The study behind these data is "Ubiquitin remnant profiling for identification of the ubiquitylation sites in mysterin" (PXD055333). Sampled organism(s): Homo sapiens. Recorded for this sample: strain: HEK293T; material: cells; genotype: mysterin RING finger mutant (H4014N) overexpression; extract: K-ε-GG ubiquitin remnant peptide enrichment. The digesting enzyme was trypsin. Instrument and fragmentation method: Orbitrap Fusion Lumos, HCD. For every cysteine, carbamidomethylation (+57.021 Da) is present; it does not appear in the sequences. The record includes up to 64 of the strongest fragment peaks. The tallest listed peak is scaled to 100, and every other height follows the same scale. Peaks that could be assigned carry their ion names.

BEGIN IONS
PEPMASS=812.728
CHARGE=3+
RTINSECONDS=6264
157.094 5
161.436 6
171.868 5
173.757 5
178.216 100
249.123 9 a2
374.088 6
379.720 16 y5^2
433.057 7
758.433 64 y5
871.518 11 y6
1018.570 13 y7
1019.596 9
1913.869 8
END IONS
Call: EFFSQYGDVMDVFIPK(+114.04)PFR
P(correct): 60%
Other contenders: other, 40%